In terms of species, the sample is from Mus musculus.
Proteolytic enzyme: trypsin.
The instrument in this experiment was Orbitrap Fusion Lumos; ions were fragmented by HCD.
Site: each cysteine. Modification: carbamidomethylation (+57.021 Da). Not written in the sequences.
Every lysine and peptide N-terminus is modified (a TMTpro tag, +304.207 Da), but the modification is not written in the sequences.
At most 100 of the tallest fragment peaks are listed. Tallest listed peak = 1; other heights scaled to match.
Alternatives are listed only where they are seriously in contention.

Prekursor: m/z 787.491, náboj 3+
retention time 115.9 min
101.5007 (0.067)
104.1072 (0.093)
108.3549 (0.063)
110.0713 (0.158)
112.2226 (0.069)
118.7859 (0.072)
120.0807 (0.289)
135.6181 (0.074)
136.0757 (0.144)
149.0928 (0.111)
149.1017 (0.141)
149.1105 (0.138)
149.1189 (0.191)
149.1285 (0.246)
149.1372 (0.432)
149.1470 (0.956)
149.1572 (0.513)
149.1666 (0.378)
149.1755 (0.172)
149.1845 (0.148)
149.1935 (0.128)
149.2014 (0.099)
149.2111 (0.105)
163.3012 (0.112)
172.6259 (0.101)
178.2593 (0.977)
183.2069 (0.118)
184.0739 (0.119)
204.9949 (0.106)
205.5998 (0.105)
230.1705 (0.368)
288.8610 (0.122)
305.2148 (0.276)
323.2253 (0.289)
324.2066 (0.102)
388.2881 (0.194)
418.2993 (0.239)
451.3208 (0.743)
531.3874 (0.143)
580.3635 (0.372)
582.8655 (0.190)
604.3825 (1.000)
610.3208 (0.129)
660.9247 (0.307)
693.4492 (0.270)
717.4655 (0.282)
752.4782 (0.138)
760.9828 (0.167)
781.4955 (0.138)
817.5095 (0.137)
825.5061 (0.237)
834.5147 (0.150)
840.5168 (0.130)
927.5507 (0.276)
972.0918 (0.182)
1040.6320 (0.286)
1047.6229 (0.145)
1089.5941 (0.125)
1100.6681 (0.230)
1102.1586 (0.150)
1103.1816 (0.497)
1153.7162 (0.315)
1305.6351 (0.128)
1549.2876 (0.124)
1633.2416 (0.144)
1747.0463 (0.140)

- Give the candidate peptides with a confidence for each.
  ILKEDILSFLEK, 99%

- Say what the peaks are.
  451.3208 y1; 580.3635 y2; 693.4492 y3; 840.5168 y4; 927.5507 y5; 1040.6320 y6; 1153.7162 y7; 972.0918 y11²⁺; 418.2993 b1; 531.3874 b2; 604.3825 b5²⁺; 660.9247 b6²⁺; 717.4655 b7²⁺; 760.9828 b8²⁺; 834.5147 b9²⁺; 825.5061 b9-H2O²⁺; 781.4955 p-H2O³⁺; 120.0807 immonium F; 305.2148 tag ion

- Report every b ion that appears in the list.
  b1, b2, b5, b6, b7, b8 and b9.

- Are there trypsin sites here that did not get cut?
  After K3; 1 in total.

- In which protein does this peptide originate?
  Lipoamide acyltransferase component of branched-chain alpha-keto acid dehydrogenase complex, mitochondrial (Dbt, P53395), residues 200 to 211.